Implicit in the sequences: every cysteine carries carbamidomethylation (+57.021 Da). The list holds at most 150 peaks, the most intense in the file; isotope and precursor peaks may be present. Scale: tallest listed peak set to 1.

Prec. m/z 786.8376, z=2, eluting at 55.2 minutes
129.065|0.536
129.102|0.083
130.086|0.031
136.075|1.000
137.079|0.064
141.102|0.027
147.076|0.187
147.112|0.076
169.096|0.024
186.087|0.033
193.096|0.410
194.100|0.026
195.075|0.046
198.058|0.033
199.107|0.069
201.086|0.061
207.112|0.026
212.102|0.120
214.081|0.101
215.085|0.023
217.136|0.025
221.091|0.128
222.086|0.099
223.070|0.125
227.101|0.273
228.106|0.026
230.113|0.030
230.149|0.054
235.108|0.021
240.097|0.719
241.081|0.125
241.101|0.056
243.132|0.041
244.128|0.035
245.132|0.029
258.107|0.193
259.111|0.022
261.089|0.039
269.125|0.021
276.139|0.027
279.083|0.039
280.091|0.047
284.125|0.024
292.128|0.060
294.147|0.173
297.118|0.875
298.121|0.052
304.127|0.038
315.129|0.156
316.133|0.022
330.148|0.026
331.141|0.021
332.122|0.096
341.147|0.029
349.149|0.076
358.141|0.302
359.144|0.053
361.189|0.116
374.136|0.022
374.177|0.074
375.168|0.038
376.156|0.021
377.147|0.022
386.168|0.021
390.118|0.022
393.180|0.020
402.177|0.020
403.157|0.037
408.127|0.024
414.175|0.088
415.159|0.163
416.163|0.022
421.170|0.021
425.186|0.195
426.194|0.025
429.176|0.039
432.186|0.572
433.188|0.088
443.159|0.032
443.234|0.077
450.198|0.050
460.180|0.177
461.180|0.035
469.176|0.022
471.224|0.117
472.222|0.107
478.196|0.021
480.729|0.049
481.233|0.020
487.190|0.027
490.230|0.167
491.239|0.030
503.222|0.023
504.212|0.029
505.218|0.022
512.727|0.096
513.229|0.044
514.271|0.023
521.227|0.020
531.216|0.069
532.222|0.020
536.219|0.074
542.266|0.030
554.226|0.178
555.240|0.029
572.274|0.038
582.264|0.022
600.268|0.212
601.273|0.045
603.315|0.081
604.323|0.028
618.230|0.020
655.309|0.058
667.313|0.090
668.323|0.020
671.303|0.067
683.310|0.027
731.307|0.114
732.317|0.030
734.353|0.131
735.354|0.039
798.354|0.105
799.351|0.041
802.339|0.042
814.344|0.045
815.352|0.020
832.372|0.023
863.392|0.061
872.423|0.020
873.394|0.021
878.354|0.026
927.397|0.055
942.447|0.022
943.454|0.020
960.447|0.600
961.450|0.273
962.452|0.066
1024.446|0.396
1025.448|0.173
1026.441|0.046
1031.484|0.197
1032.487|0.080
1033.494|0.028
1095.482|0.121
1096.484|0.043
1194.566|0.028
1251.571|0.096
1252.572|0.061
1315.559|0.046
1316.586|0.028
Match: EQGYAPEMIEMM(ox)K
Reliability: 98%
Calculated mass: 1571.6670 Da; Backbone bonds with an ion: 11 of 12; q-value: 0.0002; Neutral mass: 1571.661 Da
Fragment ions: 147.112 y1, 294.147 y2, 425.186 y3, 554.226 y4, 667.313 y5, 798.354 y6, 927.397 y7, 1024.446 y8, 512.727 y8++, 1095.482 y9, 1315.559 y11, 258.107 b2, 315.129 b3, 478.196 b4, 129.102 y1-H2O, 130.086 y1-NH3, 230.149 y2-CH4SO, 276.139 y2-H2O, 361.189 y3-CH4SO, 490.230 y4-CH4SO, 536.219 y4-H2O, 603.315 y5-CH4SO, 734.353 y6-CH4SO, 863.392 y7-CH4SO, 960.447 y8-CH4SO, 480.729 y8-CH4SO++, 504.212 y8-NH3++, 1031.484 y9-CH4SO, 1251.571 y11-CH4SO, 240.097 b2-H2O, 241.081 b2-NH3, 297.118 b3-H2O, 460.180 b4-H2O, 531.216 b5-H2O, 230.113 a2, 450.198 a4, 141.102 int. AP-CO, 169.096 int. AP, 186.087 int. QG, 193.096 int. GY-CO, 199.107 int. PE-CO, 207.112 int. YA-CO, 217.136 int. MI-CO, 221.091 int. GY, 227.101 int. PE, 235.108 int. YA, 243.132 int. IE, 245.132 int. MI, 261.089 int. EM, 279.083 int. MM(ox), 292.128 int. GYA, 349.149 int. QGY, 358.141 int. PEM, 429.176 int. APEM, 471.224 int. PEMI, 600.268 int. PEMIE, 731.307 int. PEMIEM, 136.075 immonium Y, 137.079 immonium Y iso1, 194.100 int. GY-CO iso1, 228.106 int. PE iso1, 241.101 b2-H2O iso1, 259.111 b2 iso1, 298.121 b3-H2O iso1, 316.133 b3 iso1, 359.144 int. PEM iso1, 461.180 b4-H2O iso1, 481.233 y8-CH4SO++ iso1, 513.229 y8++ iso1, 532.222 b5-H2O iso1, 601.273 int. PEMIE iso1, 604.323 y5-CH4SO iso1, 668.323 y5 iso1, 732.317 int. PEMIEM iso1, 735.354 y6-CH4SO iso1, 799.351 y6 iso1, 961.450 y8-CH4SO iso1, 962.452 y8-CH4SO iso2, 1025.448 y8 iso1, 1032.487 y9-CH4SO iso1, 1033.494 y9-CH4SO iso2, 1096.484 y9 iso1, 1252.572 y11-CH4SO iso1

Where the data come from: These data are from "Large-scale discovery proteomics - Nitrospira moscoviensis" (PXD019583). The origin of the sample is Nitrospira moscoviensis. Conditions of this sample: run type: fraction series; strain: M-1; genome: NZ_CP011801.1; material: cells; medium: NOB mineral salts medium with nitrite; setting: membrane bioreactor, steady state; extract: soluble protein fraction, high pH reversed-phase fractionated; fraction: high pH fraction 3. Cleavage enzyme: trypsin. Which instrument? Q Exactive.